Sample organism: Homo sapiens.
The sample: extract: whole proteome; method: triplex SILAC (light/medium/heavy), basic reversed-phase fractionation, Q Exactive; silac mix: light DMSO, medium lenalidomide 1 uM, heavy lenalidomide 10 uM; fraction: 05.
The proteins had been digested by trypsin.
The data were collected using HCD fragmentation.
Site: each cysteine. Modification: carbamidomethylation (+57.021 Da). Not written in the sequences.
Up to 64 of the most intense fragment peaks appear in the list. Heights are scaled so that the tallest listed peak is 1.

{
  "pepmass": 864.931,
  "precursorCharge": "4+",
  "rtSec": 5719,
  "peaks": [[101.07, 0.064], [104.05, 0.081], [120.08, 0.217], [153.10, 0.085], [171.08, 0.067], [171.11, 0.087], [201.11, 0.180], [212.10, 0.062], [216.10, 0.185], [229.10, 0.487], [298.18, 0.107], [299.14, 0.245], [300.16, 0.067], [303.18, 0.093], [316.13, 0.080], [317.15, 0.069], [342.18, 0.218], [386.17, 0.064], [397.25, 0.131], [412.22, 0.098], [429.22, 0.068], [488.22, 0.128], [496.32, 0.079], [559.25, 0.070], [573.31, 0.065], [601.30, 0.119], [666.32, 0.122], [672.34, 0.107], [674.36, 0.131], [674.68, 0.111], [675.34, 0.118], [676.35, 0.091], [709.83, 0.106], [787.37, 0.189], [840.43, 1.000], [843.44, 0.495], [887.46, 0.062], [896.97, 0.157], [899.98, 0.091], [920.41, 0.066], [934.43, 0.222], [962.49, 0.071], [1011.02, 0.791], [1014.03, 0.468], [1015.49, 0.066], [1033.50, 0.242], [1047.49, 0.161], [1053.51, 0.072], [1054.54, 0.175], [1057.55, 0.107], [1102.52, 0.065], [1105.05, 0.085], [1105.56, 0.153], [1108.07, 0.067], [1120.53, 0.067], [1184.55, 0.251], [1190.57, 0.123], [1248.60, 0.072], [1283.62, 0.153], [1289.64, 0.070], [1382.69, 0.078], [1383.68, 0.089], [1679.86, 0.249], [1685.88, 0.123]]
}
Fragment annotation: {"y2 +QR": 303.18, "y7": 887.46, "y8 +C": 1047.49, "y9 +H": 1184.55, "y10 +V": 1283.62, "y11 +V": 1382.69, "y14 +PSI": 1679.86, "y14²⁺": 840.43, "y15²⁺ +I": 896.97, "y16²⁺ +M": 962.49, "y17²⁺ +P": 1011.02, "y18²⁺ +S": 1054.54, "y19²⁺ +T": 1105.05, "b2 +IG": 171.11, "b5 +EGM": 488.22, "b6 +L": 601.30, "b7 +A": 672.34, "b8 +D": 787.37, "b9 +F": 934.43, "b10 +V": 1033.50, "b11 +S": 1120.53, "b12 +Q": 1248.60, "b2-H2O": 153.10, "b10-H2O": 1015.49, "b11-H2O": 1102.52, "a6": 573.31, "int PM-CO": 201.11, "int SQ": 216.10, "int PM": 229.10, "int IPS": 298.18, "int SQT-H2O": 299.14, "int SPM": 316.13, "int SQT": 317.15, "int PMI": 342.18, "int PSIV": 397.25, "int SPMI": 429.22, "int PSIVV": 496.32, "imm Q": 101.07, "imm M": 104.05, "imm F": 120.08, "y19²⁺+i": 1105.56, "y11+i": 1383.68}
Top candidate: IGEGMLADFVSQTSPMIPSIVVHCVNEIEQR
Probability: 0.99
Calculated monoisotopic mass: 3455.6887 Da; Cleavages seen: 20 of 30; From protein: Rac GTPase-activating protein 1 (RACGAP1, Q9H0H5); Position in protein: 346-376; Precursor neutral mass: 3455.695 Da; Order not shown by the fragments: I1-G2, E3-M5, P18-I20, V25-E29, Q30-R31